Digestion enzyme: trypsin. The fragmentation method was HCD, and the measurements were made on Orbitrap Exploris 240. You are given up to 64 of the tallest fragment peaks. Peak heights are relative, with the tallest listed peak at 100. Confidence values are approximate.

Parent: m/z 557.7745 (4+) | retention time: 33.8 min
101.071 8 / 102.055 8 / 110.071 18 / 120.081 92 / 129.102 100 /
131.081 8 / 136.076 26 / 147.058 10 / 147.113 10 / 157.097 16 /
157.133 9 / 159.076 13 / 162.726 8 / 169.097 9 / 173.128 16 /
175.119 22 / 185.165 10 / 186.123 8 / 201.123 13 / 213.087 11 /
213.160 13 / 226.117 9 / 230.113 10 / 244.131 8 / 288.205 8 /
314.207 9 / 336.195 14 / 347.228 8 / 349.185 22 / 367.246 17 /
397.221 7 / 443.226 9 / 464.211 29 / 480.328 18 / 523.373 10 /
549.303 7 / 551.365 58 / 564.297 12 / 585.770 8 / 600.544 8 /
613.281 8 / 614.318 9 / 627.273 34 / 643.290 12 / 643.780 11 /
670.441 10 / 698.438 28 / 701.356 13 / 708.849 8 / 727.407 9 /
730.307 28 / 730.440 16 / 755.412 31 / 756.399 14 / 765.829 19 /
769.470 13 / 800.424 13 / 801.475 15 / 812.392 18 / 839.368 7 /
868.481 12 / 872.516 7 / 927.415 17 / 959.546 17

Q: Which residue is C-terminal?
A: R, arginine.

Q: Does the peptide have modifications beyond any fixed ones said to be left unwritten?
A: Modified: yes (propionamide on C8).

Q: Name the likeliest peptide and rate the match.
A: RPLLAFAC(pam)DDKDGKYDSSR (90%)

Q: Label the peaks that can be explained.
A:
| m/z | ion |
|---|---|
| 120.08 | imm(F) |
| 136.08 | imm(Y) |
| 175.12 | y1 |
| 186.12 | internal-GK |
| 244.13 | internal-DK |
| 349.19 | y3 |
| 367.25 | b3 |
| 464.21 | y4 |
| 480.33 | b4 |
| 523.37 | a5 |
| 551.37 | b5 |
| 585.77 | y10(2+) |
| 627.27 | y5 |
| 643.29 | y11(2+) |
| 670.44 | a6 |
| 698.44 | b6 |
| 708.85 | b12(2+) |
| 730.31 | y12(2+) |
| 765.83 | y13(2+) |
| 769.47 | b7 |
| 812.39 | y7 |
| 839.37 | y14(2+) |
| 927.42 | y8 |

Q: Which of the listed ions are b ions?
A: b3, b4, b5, b6, b7 and b12.

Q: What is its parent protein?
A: THO complex subunit 3 (THOC3, Q96J01), residues 319 to 337.

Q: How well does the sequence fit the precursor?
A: Calc. m/z 557.7746, error -0.1 ppm.

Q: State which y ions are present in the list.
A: y1, y3, y4, y5, y7, y8, y10, y11, y12, y13 and y14.